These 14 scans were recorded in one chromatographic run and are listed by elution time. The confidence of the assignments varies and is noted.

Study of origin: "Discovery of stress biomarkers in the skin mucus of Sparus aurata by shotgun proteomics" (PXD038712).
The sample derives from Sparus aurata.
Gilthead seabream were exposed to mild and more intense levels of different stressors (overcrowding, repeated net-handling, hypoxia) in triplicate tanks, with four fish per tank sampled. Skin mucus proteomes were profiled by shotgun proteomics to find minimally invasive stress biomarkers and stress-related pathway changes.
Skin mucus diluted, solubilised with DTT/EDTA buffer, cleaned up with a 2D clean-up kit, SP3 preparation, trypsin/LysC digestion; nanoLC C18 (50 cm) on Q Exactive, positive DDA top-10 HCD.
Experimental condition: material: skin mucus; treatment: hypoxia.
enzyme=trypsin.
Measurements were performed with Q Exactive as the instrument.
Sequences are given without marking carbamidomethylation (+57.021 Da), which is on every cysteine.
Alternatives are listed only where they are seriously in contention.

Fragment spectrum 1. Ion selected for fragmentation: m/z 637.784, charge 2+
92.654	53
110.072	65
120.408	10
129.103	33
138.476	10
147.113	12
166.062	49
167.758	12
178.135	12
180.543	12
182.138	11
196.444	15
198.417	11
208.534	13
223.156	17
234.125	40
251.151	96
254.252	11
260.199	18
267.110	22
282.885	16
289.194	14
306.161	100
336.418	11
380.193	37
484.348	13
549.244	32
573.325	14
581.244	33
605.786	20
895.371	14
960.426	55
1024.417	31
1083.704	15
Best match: LHEQQM(ox)ADMR
Assignment confidence: highly likely
Mods: oxidation on M6
Observed mass: 1273.553 Da
What each peak is: {"110.072": "imm H", "223.156": "a2", "251.151": "b2", "267.110": "internal-HE", "306.161": "y2", "380.193": "b3", "549.244": "y9-CH4SO^2", "581.244": "y9^2", "605.786": "parent-CH4SO^2", "895.371": "y7", "960.426": "y8-CH4SO", "1024.417": "y8"}

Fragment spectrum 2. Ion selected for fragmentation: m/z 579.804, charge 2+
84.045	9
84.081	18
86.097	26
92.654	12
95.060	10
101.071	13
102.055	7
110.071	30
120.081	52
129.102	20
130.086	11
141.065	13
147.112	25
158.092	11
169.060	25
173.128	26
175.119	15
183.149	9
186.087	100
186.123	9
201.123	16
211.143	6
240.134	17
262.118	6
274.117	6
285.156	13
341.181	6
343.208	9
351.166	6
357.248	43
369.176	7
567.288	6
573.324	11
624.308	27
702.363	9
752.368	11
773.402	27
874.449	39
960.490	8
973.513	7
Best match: ANVTAESEPIK
Assignment confidence: almost certain
Mods: none
Observed mass: 1157.593 Da
What each peak is: {"84.045": "imm E-H2O", "84.081": "imm K-NH3", "86.097": "imm L/I", "102.055": "imm E", "129.102": "y1-H2O", "130.086": "y1-NH3", "147.112": "y1", "158.092": "a2", "169.060": "b2-NH3", "173.128": "internal-VT-CO", "183.149": "internal-PI-CO", "186.087": "b2", "201.123": "internal-VT", "211.143": "internal-PI", "285.156": "b3", "357.248": "y3", "369.176": "b4-NH3", "573.324": "y5", "702.363": "y6", "773.402": "y7", "874.449": "y8", "973.513": "y9"}

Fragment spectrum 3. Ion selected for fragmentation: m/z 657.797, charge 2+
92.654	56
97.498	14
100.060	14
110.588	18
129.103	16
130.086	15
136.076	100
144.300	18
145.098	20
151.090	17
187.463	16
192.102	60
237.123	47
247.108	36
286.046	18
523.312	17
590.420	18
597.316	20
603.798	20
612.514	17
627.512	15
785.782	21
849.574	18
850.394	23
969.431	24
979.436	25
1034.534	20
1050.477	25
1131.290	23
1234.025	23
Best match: YTAEEMQSVEK
Assignment confidence: highly likely
Mods: none
Observed mass: 1313.579 Da
What each peak is: {"129.103": "y1-H2O", "130.086": "y1-NH3", "136.076": "imm Y", "237.123": "a2", "247.108": "b2-H2O", "850.394": "y7", "979.436": "y8", "1050.477": "y9"}

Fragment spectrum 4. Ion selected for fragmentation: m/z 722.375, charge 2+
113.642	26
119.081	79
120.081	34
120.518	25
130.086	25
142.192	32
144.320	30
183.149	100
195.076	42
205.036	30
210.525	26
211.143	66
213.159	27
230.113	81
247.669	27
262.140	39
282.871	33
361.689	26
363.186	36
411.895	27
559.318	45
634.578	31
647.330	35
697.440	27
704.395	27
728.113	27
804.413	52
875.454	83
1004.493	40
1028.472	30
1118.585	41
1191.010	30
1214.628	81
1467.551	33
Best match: TQPLEASSAGAGNLK
Assignment confidence: highly likely
Mods: none
Observed mass: 1442.735 Da
What each peak is: {"130.086": "y1-NH3", "230.113": "b2", "559.318": "y6", "804.413": "y9", "875.454": "y10", "1004.493": "y11", "1214.628": "y13"}

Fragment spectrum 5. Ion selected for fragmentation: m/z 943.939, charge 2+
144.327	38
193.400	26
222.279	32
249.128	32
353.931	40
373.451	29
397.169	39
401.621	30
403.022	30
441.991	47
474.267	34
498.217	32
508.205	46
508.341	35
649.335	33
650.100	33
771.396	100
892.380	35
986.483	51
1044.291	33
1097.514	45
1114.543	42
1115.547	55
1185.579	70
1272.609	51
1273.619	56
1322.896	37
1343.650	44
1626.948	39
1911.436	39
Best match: EGLDEASAQNTPAEEVAR
Assignment confidence: highly likely
Mods: none
Observed mass: 1885.863 Da
What each peak is: {"397.169": "b4-H2O", "474.267": "y4", "771.396": "y7", "986.483": "y9", "1097.514": "y10-NH3", "1114.543": "y10", "1115.547": "y10 isotope", "1185.579": "y11", "1272.609": "y12", "1273.619": "y12 isotope", "1343.650": "y13"}

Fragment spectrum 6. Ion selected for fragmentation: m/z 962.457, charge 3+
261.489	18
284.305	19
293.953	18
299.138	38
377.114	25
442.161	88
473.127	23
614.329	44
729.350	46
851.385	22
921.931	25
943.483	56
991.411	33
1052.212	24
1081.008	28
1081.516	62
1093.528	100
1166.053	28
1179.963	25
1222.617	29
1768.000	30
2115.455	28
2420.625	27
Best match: YYDLGLPYRDQTDDQVTIDSAHATK
Assignment confidence: highly likely
Mods: none
Observed mass: 2884.349 Da
What each peak is: {"299.138": "a2", "442.161": "b3", "614.329": "y6", "729.350": "y7", "943.483": "y9", "1081.008": "y19^2", "1081.516": "y19^2 isotope", "1166.053": "y21^2", "1222.617": "y22^2"}

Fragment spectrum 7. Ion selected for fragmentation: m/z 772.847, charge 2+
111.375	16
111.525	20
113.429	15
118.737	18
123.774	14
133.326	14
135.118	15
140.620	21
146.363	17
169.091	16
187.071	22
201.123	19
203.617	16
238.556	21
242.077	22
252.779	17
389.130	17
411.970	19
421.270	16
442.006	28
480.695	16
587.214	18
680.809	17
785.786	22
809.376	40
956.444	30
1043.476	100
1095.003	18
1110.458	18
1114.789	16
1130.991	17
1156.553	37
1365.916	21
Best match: DSGELSFYDVEQR
Assignment confidence: highly likely
Mods: none
Observed mass: 1543.679 Da
What each peak is: {"242.077": "b3-H2O", "389.130": "b4", "809.376": "y6", "956.444": "y7", "1043.476": "y8", "1156.553": "y9"}

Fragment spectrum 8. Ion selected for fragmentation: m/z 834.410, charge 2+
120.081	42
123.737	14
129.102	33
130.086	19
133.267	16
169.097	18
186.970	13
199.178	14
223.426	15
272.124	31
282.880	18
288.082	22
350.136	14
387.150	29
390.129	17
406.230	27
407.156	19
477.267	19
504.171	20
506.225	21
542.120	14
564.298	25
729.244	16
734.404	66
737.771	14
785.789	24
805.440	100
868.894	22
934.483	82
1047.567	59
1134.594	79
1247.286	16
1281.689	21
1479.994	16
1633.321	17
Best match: VGDDFSLEAGLSASTAK
Assignment confidence: almost certain
Mods: none
Observed mass: 1666.805 Da
What each peak is: {"120.081": "imm F", "129.102": "a2", "130.086": "y1-NH3", "272.124": "b3", "288.082": "internal-GDD", "350.136": "internal-DFS", "387.150": "b4", "406.230": "y4", "477.267": "y5", "564.298": "y6", "734.404": "y8", "805.440": "y9", "934.483": "y10", "1047.567": "y11", "1134.594": "y12"}

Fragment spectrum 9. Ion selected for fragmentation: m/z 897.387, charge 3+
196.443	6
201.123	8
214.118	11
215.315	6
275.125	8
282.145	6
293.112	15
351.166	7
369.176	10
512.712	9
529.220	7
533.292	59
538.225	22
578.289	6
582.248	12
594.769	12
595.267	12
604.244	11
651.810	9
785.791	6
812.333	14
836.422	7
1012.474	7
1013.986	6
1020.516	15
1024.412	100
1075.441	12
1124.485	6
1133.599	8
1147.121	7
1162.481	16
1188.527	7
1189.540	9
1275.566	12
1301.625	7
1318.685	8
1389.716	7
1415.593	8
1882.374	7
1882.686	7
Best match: TGEDM(ox)HTVGFAIYEVPDEYCGQR
Assignment confidence: about even
Observed mass: 2689.139 Da
What each peak is: {"512.712": "y8^2", "812.333": "y6", "1024.412": "y8", "1162.481": "b11", "1275.566": "b12", "1415.593": "y11"}
Probable co-eluting peptide: HHAEEPSATDLLAGQLSSDVVPTSTK/3 at m/z 897.45, with b2 275.125, y5 533.292, b5 604.244, y10 1020.516, b10 1075.441, y11 1133.599, b11 1188.527, y13 1318.685, y14 1389.716

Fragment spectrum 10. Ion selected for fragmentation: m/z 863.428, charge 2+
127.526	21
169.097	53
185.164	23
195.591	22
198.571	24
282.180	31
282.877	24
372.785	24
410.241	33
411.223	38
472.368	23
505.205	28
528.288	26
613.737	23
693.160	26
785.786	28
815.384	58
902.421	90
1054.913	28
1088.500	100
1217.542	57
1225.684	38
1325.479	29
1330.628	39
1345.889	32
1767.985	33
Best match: AGVPALEWSPLEDEGR
Assignment confidence: highly likely
Mods: none
Observed mass: 1724.841 Da
What each peak is: {"282.180": "internal-PAL", "411.223": "internal-PALE", "815.384": "y7", "902.421": "y8", "1088.500": "y9", "1217.542": "y10", "1330.628": "y11"}

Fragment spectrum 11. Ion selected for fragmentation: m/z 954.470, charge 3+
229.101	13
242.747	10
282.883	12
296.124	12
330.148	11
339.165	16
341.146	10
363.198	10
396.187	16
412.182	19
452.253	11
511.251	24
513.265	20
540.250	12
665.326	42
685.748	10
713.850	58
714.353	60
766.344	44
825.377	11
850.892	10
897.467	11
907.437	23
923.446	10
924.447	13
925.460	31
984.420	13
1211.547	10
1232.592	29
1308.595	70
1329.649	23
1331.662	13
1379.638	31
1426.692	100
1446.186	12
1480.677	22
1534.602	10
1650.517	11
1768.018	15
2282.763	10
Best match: EVQGVPDTVPEGGAVPPPLDSAWAESTR
Assignment confidence: highly likely
Mods: none
Observed mass: 2860.388 Da
What each peak is: {"339.165": "b3-H2O", "341.146": "internal-PEGG", "363.198": "y3", "396.187": "b4-H2O", "412.182": "internal-PEGGA", "511.251": "internal-PEGGAV", "513.265": "b5", "665.326": "y12^2", "713.850": "y13^2", "714.353": "y13^2 isotope", "897.467": "a9", "925.460": "b9", "1232.592": "y11", "1329.649": "y12", "1426.692": "y13"}
Probable co-eluting peptide: MPTVTAPNLSMPEMDFK/2 at m/z 954.95, with b2 229.101, b3 330.148, y4 540.250, y6 766.344, y8 984.420, y10 1211.547, y11 1308.595, y12 1379.638, y13 1480.677

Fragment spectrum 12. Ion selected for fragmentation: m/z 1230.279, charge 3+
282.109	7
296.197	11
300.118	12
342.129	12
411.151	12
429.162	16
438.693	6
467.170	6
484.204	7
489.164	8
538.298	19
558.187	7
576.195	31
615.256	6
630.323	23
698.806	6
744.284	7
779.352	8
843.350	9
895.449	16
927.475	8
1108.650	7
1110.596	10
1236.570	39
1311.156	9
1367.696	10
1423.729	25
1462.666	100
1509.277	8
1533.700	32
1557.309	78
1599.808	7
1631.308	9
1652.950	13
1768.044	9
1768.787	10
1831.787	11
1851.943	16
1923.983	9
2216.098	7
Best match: SPDEM(ox)PAVLISRPQTGLSFLAPEPEDLEDLYSR
Assignment confidence: highly likely
Mods: oxidation on M5
Observed mass: 3687.815 Da
What each peak is: {"282.109": "b3-H2O", "300.118": "b3", "342.129": "internal-PDE", "411.151": "b4-H2O", "429.162": "b4", "489.164": "internal-PDEM(ox)", "538.298": "y4", "558.187": "b5-H2O", "576.195": "b5", "744.284": "b7", "779.352": "b8-CH4SO", "843.350": "b8", "895.449": "y7", "1236.570": "y10", "1423.729": "y25^2", "1462.666": "y12", "1533.700": "y13", "1557.309": "y28^2"}

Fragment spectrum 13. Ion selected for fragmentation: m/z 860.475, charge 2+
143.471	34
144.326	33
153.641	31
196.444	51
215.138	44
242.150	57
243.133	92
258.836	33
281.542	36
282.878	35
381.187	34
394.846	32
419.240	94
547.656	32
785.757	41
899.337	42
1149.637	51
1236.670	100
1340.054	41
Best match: ELIQSAAINFLTPFR
Assignment confidence: highly likely
Mods: none
Observed mass: 1718.935 Da
What each peak is: {"215.138": "a2", "242.150": "internal-IQ", "243.133": "b2", "419.240": "y3", "1149.637": "y10", "1236.670": "y11"}

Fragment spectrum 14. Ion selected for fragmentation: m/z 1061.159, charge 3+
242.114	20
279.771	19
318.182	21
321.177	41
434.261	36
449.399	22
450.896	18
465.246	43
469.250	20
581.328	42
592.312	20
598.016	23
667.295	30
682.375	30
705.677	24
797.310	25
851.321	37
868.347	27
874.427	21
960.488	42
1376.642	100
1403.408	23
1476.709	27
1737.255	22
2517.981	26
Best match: FGNSEFDAPGPNVATTTVSDDVFMTFISSK
Assignment confidence: highly likely
Mods: none
Observed mass: 3180.455 Da
What each peak is: {"321.177": "y3", "434.261": "y4", "465.246": "internal-PGPNV", "581.328": "y5", "682.375": "y6", "797.310": "b7", "851.321": "b8-NH3", "868.347": "b8", "960.488": "y8", "1376.642": "y12"}